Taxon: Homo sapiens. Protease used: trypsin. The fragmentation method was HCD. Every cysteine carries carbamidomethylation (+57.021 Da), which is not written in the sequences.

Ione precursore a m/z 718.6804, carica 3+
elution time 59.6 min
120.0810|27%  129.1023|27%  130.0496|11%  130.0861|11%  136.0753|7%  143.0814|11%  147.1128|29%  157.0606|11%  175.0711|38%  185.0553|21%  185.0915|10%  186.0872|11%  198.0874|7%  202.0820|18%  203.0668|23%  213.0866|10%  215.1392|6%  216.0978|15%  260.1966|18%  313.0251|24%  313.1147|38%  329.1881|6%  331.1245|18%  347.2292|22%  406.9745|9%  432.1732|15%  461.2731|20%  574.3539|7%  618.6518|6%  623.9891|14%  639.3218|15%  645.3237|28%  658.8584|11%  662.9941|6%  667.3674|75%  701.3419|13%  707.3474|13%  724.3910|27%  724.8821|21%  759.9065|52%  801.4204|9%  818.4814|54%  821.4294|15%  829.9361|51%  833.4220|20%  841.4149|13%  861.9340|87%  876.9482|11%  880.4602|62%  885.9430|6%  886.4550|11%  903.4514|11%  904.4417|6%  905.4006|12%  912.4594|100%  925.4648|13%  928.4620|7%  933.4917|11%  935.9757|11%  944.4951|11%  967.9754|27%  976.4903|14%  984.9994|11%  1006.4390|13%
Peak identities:
mz,ion
147.11,y1
260.20,y2
347.23,y3
461.27,y4
574.35,y5
818.48,y7
667.37,y11 2+
724.39,y12 2+
759.91,y13 2+
833.42,y14 2+
861.93,y15 2+
912.46,y16 2+
976.49,y17 2+
203.07,b2
331.12,b3
432.17,b4
129.10,y1-H2O
130.09,y1-NH3
658.86,y11-NH3 2+
801.42,y14-CH4SO 2+
829.94,y15-CH4SO 2+
880.46,y16-CH4SO 2+
903.45,y16-H2O 2+
944.50,y17-CH4SO 2+
967.98,y17-NH3 2+
185.06,b2-H2O
313.11,b3-H2O
175.07,a2
185.09,internal DP-CO
186.09,internal AN
198.09,internal SQ-H2O
202.08,internal NS
213.09,internal DP
216.10,internal SQ
120.08,Imm-F
Rank 1: DSQTGM(+15.99)ANPFRDPFINSLK (0.99)
PTMs: oxidation on M6; Precursor error: -0.8 ppm; Intensity explained: 74%; Bonds covered: 13 of 18; Species: Homo sapiens; Order not shown by the fragments: D1-S2, P9-D12, P13-F14